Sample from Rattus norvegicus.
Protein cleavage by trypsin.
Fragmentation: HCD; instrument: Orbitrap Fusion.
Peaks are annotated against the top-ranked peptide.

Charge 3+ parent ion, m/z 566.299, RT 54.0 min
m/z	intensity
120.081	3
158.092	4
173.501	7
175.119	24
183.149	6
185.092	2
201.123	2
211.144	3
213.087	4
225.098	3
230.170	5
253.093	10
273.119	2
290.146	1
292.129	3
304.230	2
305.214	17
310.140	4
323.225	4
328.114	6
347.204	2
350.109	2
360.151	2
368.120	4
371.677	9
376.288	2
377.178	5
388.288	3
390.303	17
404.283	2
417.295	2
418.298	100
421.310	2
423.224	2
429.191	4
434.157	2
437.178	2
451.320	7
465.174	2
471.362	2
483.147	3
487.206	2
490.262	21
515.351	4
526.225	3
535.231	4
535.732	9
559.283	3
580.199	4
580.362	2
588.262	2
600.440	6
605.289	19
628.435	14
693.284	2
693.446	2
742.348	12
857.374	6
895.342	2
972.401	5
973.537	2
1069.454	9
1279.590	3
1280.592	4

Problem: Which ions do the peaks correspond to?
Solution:
| m/z | ion |
|---|---|
| 158.092 | y1-NH3 |
| 175.119 | y1 |
| 183.149 | int(PL-CO) |
| 185.092 | int(PD-CO) |
| 201.123 | int(LS) |
| 211.144 | int(PL) |
| 213.087 | int(PD) |
| 225.098 | int(DH-CO) |
| 253.093 | int(DH) |
| 273.119 | y2-NH3 |
| 290.146 | y2 |
| 305.214 | cleaved tag |
| 328.114 | int(PDD) |
| 360.151 | y3-NH3 |
| 368.120 | int(DDH) |
| 371.677 | y6^2 |
| 377.178 | y3 |
| 390.303 | a1 |
| 418.298 | b1 |
| 423.224 | int(PLPD) |
| 429.191 | y7^2 |
| 465.174 | int(PDDH) |
| 483.147 | int(DDHD) |
| 490.262 | y4 |
| 515.351 | b2 |
| 526.225 | y9-H2O^2 |
| 535.231 | y9^2 |
| 580.199 | int(PDDHD) |
| 588.262 | y5-NH3 |
| 600.440 | a3 |
| 605.289 | y5 |
| 628.435 | b3 |
| 693.284 | int(PDDHDL) |
| 742.348 | y6 |
| 857.374 | y7 |
| 972.401 | y8 |
| 1069.454 | y9 |
| 1279.590 | y11 |
| 1280.592 | y11 M+1 |

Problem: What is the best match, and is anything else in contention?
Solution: (+304.21)-LPLPDDHDLSDR
Certainty: secure
Alternative assignments: none in contention